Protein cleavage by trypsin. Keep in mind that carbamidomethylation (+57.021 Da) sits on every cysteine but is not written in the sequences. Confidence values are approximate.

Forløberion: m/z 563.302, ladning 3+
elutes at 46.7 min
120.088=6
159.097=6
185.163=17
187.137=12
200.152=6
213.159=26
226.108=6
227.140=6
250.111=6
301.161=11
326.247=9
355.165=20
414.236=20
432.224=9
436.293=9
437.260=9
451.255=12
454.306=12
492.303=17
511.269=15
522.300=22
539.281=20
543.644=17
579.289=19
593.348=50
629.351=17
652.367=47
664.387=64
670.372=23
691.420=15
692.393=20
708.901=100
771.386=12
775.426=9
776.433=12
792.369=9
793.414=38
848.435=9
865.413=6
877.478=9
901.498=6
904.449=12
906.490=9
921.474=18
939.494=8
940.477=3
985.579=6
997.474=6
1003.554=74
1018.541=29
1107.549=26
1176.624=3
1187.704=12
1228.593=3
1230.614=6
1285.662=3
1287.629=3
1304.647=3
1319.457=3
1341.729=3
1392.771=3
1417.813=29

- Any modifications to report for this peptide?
  The answer is no.

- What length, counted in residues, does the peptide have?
  The peptide has 15 residues.

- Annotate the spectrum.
  522.300 y4, 593.348 y5, 664.387 y6, 793.414 y7, 921.474 y8, 1018.541 y9, 454.306 b4, 670.372 b6, 904.449 y8-NH3, 436.293 b4-H2O, 652.367 b6-H2O, 877.478 b8-H2O, 326.247 int. VLL, 355.165 int. EPQ

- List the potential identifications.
  QVLLSEPQEAAALYR (firm, 99%)